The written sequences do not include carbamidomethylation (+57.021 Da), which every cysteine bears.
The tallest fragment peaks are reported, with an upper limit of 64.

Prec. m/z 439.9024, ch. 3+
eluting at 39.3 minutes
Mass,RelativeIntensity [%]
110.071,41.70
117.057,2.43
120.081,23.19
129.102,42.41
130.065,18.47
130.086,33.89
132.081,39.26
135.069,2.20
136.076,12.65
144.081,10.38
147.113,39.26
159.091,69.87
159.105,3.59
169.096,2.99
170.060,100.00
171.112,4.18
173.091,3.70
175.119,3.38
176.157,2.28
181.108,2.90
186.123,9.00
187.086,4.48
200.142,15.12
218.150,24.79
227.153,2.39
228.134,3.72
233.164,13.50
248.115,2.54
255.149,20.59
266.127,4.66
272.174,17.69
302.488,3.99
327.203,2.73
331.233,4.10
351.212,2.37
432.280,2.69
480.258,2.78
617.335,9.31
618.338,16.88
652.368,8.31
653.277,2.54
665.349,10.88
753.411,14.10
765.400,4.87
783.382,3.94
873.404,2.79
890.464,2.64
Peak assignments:
- imm(W), 159.09
- y1-H2O, 129.10
- imm(H), 110.07
- y1, 147.11
- y1-NH3, 130.09
- y2, 218.15
- a2, 272.17
- y7, 753.41
- imm(Y), 136.08
- y6, 652.37
- internal LG, 171.11
- y3, 331.23
- y4, 432.28
- y8, 890.46
Likeliest peptide: WLGAHTGYTLAK
Assignment confidence: confident, 99%
Calculated mass: 1316.6877 Da
Error: -1.8 ppm
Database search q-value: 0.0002
Neutral mass: 1316.685 Da
Residues whose order the peaks leave open: W1-A4, G7-Y8

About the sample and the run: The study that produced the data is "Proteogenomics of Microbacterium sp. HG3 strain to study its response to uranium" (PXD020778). The specimen is from Microbacterium sp. Recorded for this sample: strain: HG3. Proteins were digested with trypsin. Source instrument: Q Exactive HF.